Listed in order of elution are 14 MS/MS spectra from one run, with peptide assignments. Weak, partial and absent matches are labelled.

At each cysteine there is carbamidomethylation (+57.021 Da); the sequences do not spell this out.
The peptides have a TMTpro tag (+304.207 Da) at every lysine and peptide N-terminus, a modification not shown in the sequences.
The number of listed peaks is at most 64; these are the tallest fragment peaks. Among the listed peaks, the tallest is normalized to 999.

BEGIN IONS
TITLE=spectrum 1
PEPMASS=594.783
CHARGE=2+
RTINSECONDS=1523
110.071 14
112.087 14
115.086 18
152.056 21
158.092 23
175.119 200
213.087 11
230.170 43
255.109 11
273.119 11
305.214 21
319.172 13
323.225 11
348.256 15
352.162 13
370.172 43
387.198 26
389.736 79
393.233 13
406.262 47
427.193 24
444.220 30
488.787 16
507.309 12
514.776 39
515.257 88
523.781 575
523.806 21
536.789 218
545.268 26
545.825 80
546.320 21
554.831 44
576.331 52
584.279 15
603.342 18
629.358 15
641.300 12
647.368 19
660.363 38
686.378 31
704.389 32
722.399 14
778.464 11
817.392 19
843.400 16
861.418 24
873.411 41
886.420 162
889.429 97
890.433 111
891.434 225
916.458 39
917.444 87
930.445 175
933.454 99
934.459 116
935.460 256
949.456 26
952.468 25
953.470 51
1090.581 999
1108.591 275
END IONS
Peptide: TTS(ph)AGPDR (probable)
Calculated monoisotopic mass: 1187.5508 Da
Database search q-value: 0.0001
Stretches of unproven order: P6-D7
Labelled peaks:
- y1, 175.119
- y3, 387.198
- y4, 444.220
- y5, 515.257
- b1, 406.262
- b2, 507.309
- y1-NH3, 158.092
- y2-NH3, 273.119
- y3-NH3, 370.172
- y4-NH3, 427.193
- y6-H3PO4, 584.279
- b3-H3PO4, 576.331
- b4-H3PO4, 647.368
- b5-H3PO4, 704.389
- imm(R-NH3), 112.087
- intact tag, 305.214

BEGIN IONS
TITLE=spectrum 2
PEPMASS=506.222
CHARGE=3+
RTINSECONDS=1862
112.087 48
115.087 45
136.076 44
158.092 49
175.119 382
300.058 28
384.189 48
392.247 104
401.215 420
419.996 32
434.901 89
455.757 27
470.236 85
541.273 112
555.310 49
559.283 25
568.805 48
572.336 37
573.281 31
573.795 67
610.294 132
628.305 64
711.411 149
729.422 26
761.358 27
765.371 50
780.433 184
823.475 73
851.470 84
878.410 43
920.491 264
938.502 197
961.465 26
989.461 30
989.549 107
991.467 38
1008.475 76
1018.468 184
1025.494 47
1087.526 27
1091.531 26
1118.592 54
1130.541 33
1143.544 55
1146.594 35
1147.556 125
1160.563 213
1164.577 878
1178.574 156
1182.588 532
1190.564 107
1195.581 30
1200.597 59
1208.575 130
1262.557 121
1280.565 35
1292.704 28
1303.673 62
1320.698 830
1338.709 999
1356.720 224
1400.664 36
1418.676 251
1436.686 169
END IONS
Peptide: SYRS(ph)AS(ph)PER (confident)
Calculated monoisotopic mass: 1515.6445 Da
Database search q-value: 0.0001
Stretches of unproven order: A5-S6, P7-E8
Labelled peaks:
- y1, 175.119
- y3, 401.215
- b1, 392.247
- b2, 555.310
- b3, 711.411
- b4, 878.410
- y1-NH3, 158.092
- y3-NH3, 384.189
- y4-H3PO4, 470.236
- y5-H3PO4, 541.273
- b4-H3PO4, 780.433
- b5-H3PO4, 851.470
- b6-H3PO4, 1018.468
- imm(R-NH3), 112.087
- imm(Y), 136.076

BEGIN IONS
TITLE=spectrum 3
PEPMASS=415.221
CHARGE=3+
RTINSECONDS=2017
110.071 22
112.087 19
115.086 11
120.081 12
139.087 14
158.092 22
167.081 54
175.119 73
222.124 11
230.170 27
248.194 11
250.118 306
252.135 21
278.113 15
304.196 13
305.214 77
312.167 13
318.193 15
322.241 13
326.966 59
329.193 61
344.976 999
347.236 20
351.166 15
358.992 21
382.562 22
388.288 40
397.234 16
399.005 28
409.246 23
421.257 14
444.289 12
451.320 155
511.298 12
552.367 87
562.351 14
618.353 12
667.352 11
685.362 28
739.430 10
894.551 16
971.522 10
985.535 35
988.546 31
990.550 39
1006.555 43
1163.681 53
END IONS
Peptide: RSSLS(ph)PGR (probable)
Calculated monoisotopic mass: 1242.6406 Da
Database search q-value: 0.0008
Stretches of unproven order: R1-S3, L4-S5, P6-G7
Labelled peaks:
- y1, 175.119
- y3, 329.193
- b3++, 318.193
- y1-NH3, 158.092
- y3-NH3, 312.167
- y5-H3PO4, 511.298
- y7-H3PO4, 685.362
- b3-NH3, 618.353
- b5-H3PO4++, 409.246
- precursor-H3PO4+++, 382.562
- imm(R-NH3), 112.087
- intact tag, 305.214

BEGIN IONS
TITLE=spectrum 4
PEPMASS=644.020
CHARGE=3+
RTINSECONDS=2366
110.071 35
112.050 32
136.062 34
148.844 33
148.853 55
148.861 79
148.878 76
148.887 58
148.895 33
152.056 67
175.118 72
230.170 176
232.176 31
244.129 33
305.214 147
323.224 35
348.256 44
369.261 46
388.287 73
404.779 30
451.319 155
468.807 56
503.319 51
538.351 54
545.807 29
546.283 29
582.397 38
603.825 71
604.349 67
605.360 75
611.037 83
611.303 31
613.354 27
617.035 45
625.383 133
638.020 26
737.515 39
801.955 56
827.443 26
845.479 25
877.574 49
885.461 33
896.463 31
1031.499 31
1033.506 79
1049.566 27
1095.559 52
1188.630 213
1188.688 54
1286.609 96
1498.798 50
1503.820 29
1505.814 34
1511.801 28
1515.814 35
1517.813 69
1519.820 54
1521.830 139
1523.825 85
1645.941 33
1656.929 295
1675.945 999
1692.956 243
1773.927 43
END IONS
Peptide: KAQS(ph)SDSSK (confident)
Calculated monoisotopic mass: 1929.0390 Da
Stretches of unproven order: S5-D6
Labelled peaks:
- y1, 451.319
- y2, 538.351
- y3, 625.383
- y5, 827.443
- b1, 737.515
- b1++, 369.261
- b2++, 404.779
- b3++, 468.807
- y6-H3PO4, 896.463
- y8-H3PO4, 1095.559
- b4-H3PO4++, 503.319
- b6-H3PO4++, 604.349
- precursor-H2O+++, 638.020
- intact tag, 305.214

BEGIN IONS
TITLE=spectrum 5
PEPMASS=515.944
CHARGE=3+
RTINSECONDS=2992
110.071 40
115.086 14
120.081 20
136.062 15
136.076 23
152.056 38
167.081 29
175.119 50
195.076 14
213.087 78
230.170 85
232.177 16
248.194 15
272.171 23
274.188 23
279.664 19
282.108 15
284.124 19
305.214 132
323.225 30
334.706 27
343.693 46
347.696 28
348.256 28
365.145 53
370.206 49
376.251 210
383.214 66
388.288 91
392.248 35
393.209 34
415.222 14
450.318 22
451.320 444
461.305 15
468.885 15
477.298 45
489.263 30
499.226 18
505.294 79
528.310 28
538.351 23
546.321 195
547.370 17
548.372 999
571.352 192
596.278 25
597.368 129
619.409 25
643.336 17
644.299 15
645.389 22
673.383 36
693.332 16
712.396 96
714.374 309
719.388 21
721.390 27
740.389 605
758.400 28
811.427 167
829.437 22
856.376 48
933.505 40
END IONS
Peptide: ATS(ph)PDAAPK (confident)
Calculated monoisotopic mass: 1544.8097 Da
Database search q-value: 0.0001
Stretches of unproven order: P4-D5
Labelled peaks:
- y1, 451.320
- y2, 548.372
- y3, 619.409
- b1, 376.251
- b2, 477.298
- b3, 644.299
- b5, 856.376
- b3-H3PO4, 546.321
- b5-H3PO4, 758.400
- b6-H3PO4, 829.437
- a1, 348.256
- int. PDA, 284.124
- intact tag, 305.214

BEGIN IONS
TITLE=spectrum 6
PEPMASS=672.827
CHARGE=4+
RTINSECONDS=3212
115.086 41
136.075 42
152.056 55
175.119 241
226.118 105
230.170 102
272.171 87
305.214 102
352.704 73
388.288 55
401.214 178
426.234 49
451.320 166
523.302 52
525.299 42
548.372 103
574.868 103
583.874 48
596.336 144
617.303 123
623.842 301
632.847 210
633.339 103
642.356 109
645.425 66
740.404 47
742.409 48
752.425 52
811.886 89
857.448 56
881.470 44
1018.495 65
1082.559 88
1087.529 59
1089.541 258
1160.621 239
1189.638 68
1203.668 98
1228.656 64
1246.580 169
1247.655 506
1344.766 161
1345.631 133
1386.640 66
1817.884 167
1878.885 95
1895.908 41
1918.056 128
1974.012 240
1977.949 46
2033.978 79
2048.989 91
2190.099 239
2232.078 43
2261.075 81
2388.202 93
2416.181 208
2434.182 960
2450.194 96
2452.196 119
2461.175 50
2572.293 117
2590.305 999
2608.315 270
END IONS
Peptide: GYAVGAQPRPSANREDFS(ph)PER (probable)
Calculated monoisotopic mass: 2687.2778 Da
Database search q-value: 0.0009
Stretches of unproven order: G1-Y2, V4-G5, A6-D16, F17-S18, P19-E20
Labelled peaks:
- y1, 175.119
- y3, 401.214
- b2, 525.299
- b3, 596.336
- b5, 752.425
- b16, 1974.012
- y5-H3PO4, 617.303
- y12-H3PO4, 1386.640
- y17-H3PO4, 1895.908
- b10-H2O++, 642.356
- b18-H3PO4, 2190.099
- b20-H3PO4, 2416.181
- imm(Y), 136.075
- intact tag, 305.214

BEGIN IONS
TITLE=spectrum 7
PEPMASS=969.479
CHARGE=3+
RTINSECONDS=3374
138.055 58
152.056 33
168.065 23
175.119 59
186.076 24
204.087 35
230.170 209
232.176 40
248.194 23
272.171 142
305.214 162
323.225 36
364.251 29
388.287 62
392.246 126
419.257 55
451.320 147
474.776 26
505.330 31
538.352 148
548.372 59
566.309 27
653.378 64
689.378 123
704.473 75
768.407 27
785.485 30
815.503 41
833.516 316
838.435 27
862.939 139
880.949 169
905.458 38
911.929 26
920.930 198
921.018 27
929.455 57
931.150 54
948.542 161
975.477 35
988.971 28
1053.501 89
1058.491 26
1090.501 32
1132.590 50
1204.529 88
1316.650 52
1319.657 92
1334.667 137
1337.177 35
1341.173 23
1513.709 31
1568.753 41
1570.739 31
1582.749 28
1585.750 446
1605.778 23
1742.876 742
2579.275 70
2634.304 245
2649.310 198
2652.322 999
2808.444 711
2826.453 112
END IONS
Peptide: SSSFSEEKGES(ph)DDEKPR (confident)
Calculated monoisotopic mass: 2905.4164 Da
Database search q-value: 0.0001
Stretches of unproven order: F4-E6, K8-D12
Labelled peaks:
- y1, 175.119
- y2, 272.171
- y3, 704.473
- y4, 833.516
- y5, 948.542
- y5++, 474.776
- b1, 392.246
- b3, 566.309
- b6, 929.455
- b7, 1058.491
- y4-H2O, 815.503
- y7-H3PO4, 1132.590
- a1, 364.251
- intact tag, 305.214

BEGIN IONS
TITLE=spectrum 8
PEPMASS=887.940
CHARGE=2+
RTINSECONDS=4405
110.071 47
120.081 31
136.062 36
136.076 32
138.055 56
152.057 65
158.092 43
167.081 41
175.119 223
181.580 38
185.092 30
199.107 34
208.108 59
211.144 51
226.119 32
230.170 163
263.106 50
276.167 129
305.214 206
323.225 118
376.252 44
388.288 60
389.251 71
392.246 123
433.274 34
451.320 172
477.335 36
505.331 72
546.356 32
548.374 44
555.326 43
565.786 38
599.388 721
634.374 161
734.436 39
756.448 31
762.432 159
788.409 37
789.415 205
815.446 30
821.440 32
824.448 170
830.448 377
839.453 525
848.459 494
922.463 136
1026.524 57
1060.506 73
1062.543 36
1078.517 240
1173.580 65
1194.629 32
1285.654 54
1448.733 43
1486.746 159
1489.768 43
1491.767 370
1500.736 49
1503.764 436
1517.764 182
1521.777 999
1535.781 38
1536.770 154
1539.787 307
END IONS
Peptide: SLEQCSS(ph)PLLTR (probable) or SLEQCS(ph)SPLLTR (unlikely)
Calculated monoisotopic mass: 1773.8657 Da
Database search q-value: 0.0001
Stretches of unproven order: S6-S7, P8-L9
Labelled peaks for the leading candidate:
- y1, 175.119
- y2, 276.167
- y3, 389.251
- y5, 599.388
- b1, 392.246
- b2, 505.331
- b3, 634.374
- b4, 762.432
- b5, 922.463
- y1-NH3, 158.092
- y11-H3PO4, 1285.654
- b7-H3PO4, 1078.517
- a2, 477.335
- a4, 734.436
- intact tag, 305.214

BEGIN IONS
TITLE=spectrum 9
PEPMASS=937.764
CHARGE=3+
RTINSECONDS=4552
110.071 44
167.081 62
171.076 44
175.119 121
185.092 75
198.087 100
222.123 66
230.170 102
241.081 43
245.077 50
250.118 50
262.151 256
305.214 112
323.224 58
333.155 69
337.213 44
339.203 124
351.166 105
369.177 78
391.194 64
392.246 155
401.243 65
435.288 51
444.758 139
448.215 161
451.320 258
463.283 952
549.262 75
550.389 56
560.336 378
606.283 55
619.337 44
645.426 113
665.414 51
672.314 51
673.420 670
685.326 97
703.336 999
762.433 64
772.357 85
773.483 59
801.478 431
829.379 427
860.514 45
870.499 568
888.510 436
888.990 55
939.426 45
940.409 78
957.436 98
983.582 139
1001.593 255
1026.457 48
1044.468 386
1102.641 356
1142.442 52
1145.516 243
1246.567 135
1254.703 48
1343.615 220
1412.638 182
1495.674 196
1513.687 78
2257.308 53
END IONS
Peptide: SAPLQSLTTS(ph)PTTSQGS(ph)PGTGESR (probable)
Calculated monoisotopic mass: 2810.2697 Da
Stretches of unproven order: T9-T13, S14-S17
Labelled peaks:
- y1, 175.119
- y2, 262.151
- y3, 391.194
- y4, 448.215
- y5, 549.262
- y6, 606.283
- y7, 703.336
- y11, 1142.442
- b1, 392.246
- b2, 463.283
- b3, 560.336
- b4, 673.420
- b5, 801.478
- b6, 888.510
- b7, 1001.593
- b8, 1102.641
- y7-H2O, 685.326
- y8-H3PO4, 772.357
- y9-H3PO4, 829.379
- y10-H3PO4, 957.436
- y11-H3PO4, 1044.468
- y12-H3PO4, 1145.516
- y13-H3PO4, 1246.567
- y14-H3PO4, 1343.615
- y14-H3PO4++, 672.314
- b6-H2O, 870.499
- b7-H2O, 983.582
- a2, 435.288
- a4, 645.426
- a5, 773.483
- a6, 860.514
- int. PLQ, 339.203
- intact tag, 305.214

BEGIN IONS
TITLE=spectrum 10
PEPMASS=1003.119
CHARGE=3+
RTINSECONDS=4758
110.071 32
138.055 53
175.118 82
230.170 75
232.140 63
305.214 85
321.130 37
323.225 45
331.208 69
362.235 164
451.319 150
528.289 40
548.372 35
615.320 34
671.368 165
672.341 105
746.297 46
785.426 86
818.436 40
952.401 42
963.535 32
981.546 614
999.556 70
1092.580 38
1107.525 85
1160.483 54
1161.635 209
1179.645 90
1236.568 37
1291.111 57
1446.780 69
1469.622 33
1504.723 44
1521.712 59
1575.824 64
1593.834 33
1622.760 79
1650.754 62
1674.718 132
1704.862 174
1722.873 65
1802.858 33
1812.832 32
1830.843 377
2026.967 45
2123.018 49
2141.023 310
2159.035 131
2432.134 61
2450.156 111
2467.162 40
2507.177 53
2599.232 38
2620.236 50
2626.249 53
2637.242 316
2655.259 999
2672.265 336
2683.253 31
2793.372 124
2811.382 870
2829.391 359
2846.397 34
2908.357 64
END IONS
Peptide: GPPDFSSDEEREPT(ph)PVLGSGAS(ph)VGR (probable) or GPPDFSSDEEREPT(ph)PVLGS(ph)GASVGR (unlikely)
Calculated monoisotopic mass: 3006.3334 Da
Stretches of unproven order: P2-D4, S6-D8, E10-R11, P13-S22
Labelled peaks for the leading candidate:
- y1, 175.118
- y2, 232.140
- y3, 331.208
- b1, 362.235
- b4, 671.368
- b5, 818.436
- b8, 1107.525
- b9, 1236.568
- b11, 1521.712
- b12, 1650.754
- y6-H3PO4, 528.289
- y7-H3PO4, 615.320
- y8-H3PO4, 672.341
- y9-H3PO4, 785.426
- y11-H3PO4, 981.546
- y21-NH3++, 1160.483
- b14-H3PO4, 1830.843
- b16-H3PO4, 2026.967
- a12, 1622.760
- intact tag, 305.214

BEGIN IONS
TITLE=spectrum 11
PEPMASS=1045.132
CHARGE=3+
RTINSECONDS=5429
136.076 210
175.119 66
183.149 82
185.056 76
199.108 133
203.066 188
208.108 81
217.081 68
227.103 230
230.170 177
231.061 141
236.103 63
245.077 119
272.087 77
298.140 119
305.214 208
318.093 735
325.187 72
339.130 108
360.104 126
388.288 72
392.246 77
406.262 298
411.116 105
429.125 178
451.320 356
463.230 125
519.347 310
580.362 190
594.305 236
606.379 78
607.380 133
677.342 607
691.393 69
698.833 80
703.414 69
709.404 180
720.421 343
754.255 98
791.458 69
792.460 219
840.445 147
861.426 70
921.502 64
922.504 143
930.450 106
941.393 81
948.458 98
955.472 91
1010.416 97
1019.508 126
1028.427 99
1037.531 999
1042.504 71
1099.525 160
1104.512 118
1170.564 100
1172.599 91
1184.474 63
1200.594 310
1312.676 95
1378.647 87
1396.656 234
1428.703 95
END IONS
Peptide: SSDT(ph)PSSSS(ph)PLNLPEAGSDMEEK (likely) or SSDT(ph)PSSS(ph)SPLNLPEAGSDMEEK (unlikely)
Labelled peaks for the leading candidate:
- y1, 451.320
- y2, 580.362
- y3, 709.404
- y4, 840.445
- y5, 955.472
- y6, 1042.504
- y7, 1099.525
- y8, 1170.564
- y10, 1396.656
- y10++, 698.833
- b1, 392.246
- b3, 594.305
- y3-H2O, 691.393
- y10-H2O, 1378.647
- b4-H3PO4, 677.342
- b6-H3PO4, 861.426
- b6-H2O, 941.393
- b7-H3PO4, 948.458
- b7-H2O, 1028.427
- int. PEA, 298.140
- int. PLN, 325.187
- intact tag, 305.214

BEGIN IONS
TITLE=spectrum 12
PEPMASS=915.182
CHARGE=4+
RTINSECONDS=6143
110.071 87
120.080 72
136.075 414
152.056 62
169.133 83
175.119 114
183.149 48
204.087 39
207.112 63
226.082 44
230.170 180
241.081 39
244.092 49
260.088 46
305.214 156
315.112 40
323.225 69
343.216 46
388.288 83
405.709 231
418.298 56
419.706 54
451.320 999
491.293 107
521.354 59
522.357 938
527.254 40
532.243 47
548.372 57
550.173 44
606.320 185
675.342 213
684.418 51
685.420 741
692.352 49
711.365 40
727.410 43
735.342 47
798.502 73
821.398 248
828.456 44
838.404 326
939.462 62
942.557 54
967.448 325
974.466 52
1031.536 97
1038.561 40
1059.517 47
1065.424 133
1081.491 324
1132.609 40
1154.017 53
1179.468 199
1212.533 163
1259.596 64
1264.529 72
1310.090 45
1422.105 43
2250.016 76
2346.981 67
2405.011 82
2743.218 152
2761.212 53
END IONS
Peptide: WDS(ph)YENMSADGEVLHTQGPVDGSLYAK (confident)
Calculated monoisotopic mass: 3656.6991 Da
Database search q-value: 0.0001
Stretches of unproven order: S3-E5, M7-G18, P19-D21, G22-S23
Labelled peaks:
- y1, 451.320
- y2, 522.357
- y3, 685.420
- y3++, 343.216
- y4, 798.502
- y6, 942.557
- b1, 491.293
- b2, 606.320
- b5, 1065.424
- b6, 1179.468
- b18, 2405.011
- b3-H3PO4, 675.342
- b4-H3PO4, 838.404
- b5-H3PO4, 967.448
- b6-H3PO4, 1081.491
- b7-H3PO4, 1212.533
- b17-H3PO4, 2250.016
- b18-H3PO4++, 1154.017
- b23-NH3++, 1422.105
- int. EN-H2O, 226.082
- int. EN, 244.092
- int. DGS, 260.088
- imm(H), 110.071
- imm(Y), 136.075
- intact tag, 305.214

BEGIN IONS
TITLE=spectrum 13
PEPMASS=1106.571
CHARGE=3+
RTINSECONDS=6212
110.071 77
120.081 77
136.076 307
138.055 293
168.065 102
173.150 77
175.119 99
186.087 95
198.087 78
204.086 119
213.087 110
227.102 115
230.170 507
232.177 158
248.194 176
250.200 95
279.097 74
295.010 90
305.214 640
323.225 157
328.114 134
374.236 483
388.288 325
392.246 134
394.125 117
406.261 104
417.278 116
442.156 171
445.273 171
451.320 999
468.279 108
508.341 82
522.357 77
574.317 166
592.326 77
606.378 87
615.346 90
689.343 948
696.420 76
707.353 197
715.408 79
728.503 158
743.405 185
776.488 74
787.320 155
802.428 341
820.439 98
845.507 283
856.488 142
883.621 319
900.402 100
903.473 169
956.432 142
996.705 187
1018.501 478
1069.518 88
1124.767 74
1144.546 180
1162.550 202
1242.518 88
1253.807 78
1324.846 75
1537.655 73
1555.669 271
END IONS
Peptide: S(ph)AEDLTDGSYDDILNAEQLKK (confident)
Calculated monoisotopic mass: 3316.6897 Da
Stretches of unproven order: S1-D4, T6-I13, L14-N15
Labelled peaks:
- y1, 451.320
- y2, 883.621
- y3, 996.705
- y4, 1124.767
- y5, 1253.807
- y6, 1324.846
- y8++, 776.488
- b4, 787.320
- b5, 900.402
- b2-H3PO4, 445.273
- b3-H3PO4, 574.317
- b4-H3PO4, 689.343
- b5-H3PO4, 802.428
- b6-H3PO4, 903.473
- b7-H3PO4, 1018.501
- b9-H3PO4, 1162.550
- b9-H2O, 1242.518
- b12-H3PO4, 1555.669
- int. NA, 186.087
- int. YD, 279.097
- int. YDD, 394.125
- imm(Y), 136.076
- intact tag, 305.214

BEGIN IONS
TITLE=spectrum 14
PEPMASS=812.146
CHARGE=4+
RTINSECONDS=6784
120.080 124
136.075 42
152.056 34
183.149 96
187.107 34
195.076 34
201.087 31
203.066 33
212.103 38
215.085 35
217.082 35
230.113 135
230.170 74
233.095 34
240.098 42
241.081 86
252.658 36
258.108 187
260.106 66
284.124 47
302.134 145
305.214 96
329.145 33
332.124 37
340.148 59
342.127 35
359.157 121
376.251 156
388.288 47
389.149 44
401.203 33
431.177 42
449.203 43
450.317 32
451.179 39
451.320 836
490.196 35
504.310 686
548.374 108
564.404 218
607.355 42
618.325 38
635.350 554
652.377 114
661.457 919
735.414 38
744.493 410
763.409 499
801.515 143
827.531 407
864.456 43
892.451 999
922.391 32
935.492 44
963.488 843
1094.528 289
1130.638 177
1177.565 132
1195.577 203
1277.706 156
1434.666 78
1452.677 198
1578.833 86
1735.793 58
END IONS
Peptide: AQMQEAMTQEVSDVFSDTTT(ph)PIK (probable)
Calculated monoisotopic mass: 3244.5530 Da
Stretches of unproven order: Q9-E10, V11-T20
Labelled peaks:
- y1, 451.320
- y2, 564.404
- y3, 661.457
- y18++, 1177.565
- b1, 376.251
- b2, 504.310
- b3, 635.350
- b4, 763.409
- b5, 892.451
- b6, 963.488
- b7, 1094.528
- b8, 1195.577
- b10, 1452.677
- y4-H3PO4, 744.493
- b3-NH3, 618.325
- b10-H2O, 1434.666
- b13-H2O, 1735.793
- a3, 607.355
- a4, 735.414
- a5, 864.456
- a6, 935.492
- int. VS, 187.107
- int. EA, 201.087
- int. SD, 203.066
- int. TQ-H2O, 212.103
- int. MT-H2O, 215.085
- int. DT, 217.082
- int. TQ, 230.113
- int. MT, 233.095
- int. QE-H2O, 240.098
- int. QE, 258.108
- int. QM, 260.106
- int. VSD-H2O, 284.124
- int. VSD, 302.134
- int. QEA, 329.145
- int. EAM, 332.124
- int. TQE, 359.157
- int. MQE, 389.149
- int. VSDV, 401.203
- int. EVSD, 431.177
- int. SDVF, 449.203
- int. FSDT, 451.179
- int. MTQE, 490.196
- imm(F), 120.080
- intact tag, 305.214

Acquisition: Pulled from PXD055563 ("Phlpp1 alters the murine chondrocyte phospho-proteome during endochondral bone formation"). The sample under study is from Mus musculus. The study asks whether the phosphatases Phlpp1 and Phlpp2 regulate endochondral ossification and how their loss changes chondrocyte signaling. Chondrocytes from wild type, Phlpp1-/-, Phlpp2-/- and Phlpp1/2 double knockout mice were profiled by TMTpro-multiplexed total and phospho-proteomics, alongside transcriptomics. The sample: material: chondrocytes; extract: phosphopeptide enriched (Fe-NTA); fraction: 05. Protein cleavage by trypsin. Measurements were performed with Orbitrap Fusion Lumos as the instrument.